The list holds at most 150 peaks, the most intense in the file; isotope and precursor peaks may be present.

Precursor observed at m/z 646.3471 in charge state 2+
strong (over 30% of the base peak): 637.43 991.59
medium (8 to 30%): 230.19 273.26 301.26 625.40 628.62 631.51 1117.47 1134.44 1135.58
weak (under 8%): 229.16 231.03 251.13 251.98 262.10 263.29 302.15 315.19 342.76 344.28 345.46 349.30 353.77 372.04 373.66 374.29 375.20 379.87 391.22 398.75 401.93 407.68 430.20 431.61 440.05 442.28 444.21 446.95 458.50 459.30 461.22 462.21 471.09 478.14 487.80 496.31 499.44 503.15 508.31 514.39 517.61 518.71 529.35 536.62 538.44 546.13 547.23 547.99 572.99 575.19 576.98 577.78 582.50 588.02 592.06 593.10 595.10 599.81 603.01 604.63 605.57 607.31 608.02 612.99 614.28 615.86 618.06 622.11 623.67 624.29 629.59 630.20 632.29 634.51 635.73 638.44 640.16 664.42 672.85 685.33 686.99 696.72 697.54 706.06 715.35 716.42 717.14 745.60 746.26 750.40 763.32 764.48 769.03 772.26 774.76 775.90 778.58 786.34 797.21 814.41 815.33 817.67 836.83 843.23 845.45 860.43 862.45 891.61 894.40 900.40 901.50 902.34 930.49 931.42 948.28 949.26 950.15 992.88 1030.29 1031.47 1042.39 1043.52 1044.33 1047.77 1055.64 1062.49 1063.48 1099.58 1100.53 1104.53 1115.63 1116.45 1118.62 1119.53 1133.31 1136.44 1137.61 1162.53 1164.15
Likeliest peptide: [TMT6plex]-APMVSVSSER (high, 99%)
Modifications: a TMT 6/10/11-plex tag on the N-terminus; Elemental formula: C51[13C]4H95N14[15N]O18S; Calculated monoisotopic mass: 1290.6805 Da; Intensity explained: 52%; Bonds covered: 8 of 9; Protein: Frizzled-8 (FZD8, Q9H461); Observed mass: 1290.680 Da; Order taken from the database: S8-E9
Fragment matches: y6 664.42, y7 763.32, y8 894.40, y9 991.59, y9++ 496.31, b1 301.26, b3 529.35, b4 628.62, b5 715.35, b6 814.41, b7 901.50, b9 1117.47, b5-H2O 697.54, b9-H2O 1099.58, a1 273.26, p-H2O++ 637.43, b4 isotope 629.59, b5 isotope 716.42, y7 isotope 764.48, b6 isotope 815.33, b7 isotope 902.34, b9-H2O isotope 1100.53, b9 isotope 1118.62

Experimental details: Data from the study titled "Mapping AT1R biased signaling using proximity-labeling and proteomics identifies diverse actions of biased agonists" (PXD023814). Organism(s): Homo sapiens. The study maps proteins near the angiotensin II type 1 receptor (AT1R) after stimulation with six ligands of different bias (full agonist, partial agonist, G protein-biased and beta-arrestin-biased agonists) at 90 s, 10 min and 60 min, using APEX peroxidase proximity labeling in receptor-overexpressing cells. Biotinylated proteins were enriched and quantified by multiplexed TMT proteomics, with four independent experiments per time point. Sample details: material: cells (streptavidin-enriched proximity-labeled proteins); genotype: doxycycline-inducible AT1R-APEX overexpression; extract: biotin-streptavidin enrichment; method: TMT multiplexed labeling, Orbitrap. The enzyme used for digestion was trypsin. Fragmentation | CID. Expect fragment mass errors of up to 0.5 m/z.